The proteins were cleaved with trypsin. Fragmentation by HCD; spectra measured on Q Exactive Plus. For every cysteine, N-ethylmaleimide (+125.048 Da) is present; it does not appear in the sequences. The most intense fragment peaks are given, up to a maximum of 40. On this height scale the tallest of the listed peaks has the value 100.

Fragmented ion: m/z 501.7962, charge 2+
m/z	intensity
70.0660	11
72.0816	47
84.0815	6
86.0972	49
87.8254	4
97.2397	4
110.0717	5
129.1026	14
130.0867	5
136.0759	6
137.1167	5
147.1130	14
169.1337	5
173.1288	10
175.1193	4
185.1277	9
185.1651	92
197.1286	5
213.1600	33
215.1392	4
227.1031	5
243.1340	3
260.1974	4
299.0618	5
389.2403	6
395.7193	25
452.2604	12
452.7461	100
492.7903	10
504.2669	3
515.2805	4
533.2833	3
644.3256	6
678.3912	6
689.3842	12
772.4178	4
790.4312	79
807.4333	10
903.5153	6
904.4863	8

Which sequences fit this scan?
* VITGKDIEK - 99%

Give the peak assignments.
a2 185.1651, y7 790.4312, Imm-L/I 86.0972, Imm-V 72.0816, b2 213.1600, y7^2 395.7193, y1 147.1130, y1-18 129.1026, y8^2 452.2604, y6 689.3842, precursor-18^2 492.7903, y3 389.2403, Imm-K-17 84.0815, y8 903.5153, y1-17 130.0867, int IT-18 197.1286, int IT 215.1392, y7-18 772.4178, y4 504.2669, int IE 243.1340

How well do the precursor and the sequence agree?
The error is +2.1 ppm, given a calculated m/z of 501.7951.

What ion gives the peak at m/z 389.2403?
m/z: 389.2403 | Ion: y3 | Description: the last 3 residues (IEK), charge 1+

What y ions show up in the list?
y1, y3, y4, y6, y7 and y8.